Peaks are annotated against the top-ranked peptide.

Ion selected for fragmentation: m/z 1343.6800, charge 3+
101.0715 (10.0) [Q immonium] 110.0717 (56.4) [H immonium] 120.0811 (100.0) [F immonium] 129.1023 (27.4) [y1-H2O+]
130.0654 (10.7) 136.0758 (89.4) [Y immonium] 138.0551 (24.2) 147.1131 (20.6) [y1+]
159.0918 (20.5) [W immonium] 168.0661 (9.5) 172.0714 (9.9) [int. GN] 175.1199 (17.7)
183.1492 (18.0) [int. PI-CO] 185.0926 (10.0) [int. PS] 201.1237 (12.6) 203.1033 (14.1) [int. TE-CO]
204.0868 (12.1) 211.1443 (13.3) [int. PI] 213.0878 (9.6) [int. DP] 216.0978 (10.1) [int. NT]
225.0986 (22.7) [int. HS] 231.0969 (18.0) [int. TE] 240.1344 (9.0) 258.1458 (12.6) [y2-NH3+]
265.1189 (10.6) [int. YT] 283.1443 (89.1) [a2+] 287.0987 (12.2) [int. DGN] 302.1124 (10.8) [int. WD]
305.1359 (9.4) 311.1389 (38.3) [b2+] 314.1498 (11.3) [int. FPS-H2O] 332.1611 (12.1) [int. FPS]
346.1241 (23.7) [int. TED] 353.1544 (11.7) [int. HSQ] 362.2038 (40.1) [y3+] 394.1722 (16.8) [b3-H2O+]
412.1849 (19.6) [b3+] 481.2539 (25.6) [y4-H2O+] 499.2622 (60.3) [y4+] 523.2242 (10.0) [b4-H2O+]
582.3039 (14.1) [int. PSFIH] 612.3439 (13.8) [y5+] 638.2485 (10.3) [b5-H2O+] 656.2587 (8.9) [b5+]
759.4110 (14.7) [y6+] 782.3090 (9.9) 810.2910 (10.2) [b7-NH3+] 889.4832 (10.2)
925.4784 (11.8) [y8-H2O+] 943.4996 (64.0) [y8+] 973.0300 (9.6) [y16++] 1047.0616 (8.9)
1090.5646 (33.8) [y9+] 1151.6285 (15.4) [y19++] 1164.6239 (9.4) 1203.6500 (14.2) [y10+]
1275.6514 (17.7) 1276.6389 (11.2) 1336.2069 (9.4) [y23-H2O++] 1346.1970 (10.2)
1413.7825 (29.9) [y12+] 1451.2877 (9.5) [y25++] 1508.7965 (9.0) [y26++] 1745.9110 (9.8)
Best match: FYTEDGNWDLVGN[Deamidated]NTPIFFIRDPILFPSFIHSQK (40%); or FYTEDGNWDLVGNN[Deamidated]TPIFFIRDPILFPSFIHSQK (35%); or FYTEDGNWDLVGNNTPIFFIRDPILFPSFIHSQK selected as M+1 (10%)
Species: Homo sapiens; Measured neutral mass: 4028.018 Da

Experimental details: The sample is from Homo sapiens. Sample details: material: peripheral blood mononuclear cells; treatment: inflammatory stimulation plus dexamethasone; extract: cytoplasmic proteins. The peptides come from proteins digested with trypsin. The peptide ions were fragmented by HCD.